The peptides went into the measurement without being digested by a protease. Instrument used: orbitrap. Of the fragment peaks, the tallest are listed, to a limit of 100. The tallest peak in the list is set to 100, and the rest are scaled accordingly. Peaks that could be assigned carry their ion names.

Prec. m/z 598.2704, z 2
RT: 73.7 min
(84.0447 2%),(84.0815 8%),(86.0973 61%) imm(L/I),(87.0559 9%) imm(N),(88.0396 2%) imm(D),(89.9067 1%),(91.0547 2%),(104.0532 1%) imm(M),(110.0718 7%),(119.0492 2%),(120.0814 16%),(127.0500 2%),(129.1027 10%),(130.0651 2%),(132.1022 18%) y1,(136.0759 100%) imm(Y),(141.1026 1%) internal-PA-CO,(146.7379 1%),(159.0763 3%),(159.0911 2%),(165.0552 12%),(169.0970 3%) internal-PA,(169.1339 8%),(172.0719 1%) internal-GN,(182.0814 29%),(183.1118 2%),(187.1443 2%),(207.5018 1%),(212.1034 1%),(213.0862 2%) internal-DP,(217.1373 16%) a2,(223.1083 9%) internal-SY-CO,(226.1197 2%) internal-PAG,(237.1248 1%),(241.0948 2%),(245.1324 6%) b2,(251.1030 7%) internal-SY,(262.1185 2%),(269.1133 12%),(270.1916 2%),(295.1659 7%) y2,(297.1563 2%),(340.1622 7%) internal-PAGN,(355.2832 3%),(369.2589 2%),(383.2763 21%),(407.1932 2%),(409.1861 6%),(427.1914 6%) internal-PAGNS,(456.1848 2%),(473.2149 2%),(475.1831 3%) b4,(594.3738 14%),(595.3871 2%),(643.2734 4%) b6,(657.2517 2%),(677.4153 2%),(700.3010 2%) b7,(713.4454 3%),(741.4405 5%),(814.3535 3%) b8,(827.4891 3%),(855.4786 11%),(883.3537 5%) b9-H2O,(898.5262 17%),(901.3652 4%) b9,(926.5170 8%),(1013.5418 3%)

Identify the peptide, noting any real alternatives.
IMDDPAGNSYL
Est. probability: 0.99
Runners-up: -

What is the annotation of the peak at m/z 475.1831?
That's b4 at m/z 475.1831, in other words the first 4 residues (IMDD), charge 1+.

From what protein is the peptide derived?
Zinc finger protein ZPR1 (ZPR1, O75312), residues 404 to 414.

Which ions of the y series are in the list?
y1 and y2.

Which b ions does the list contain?
b2, b4, b6, b7, b8 and b9.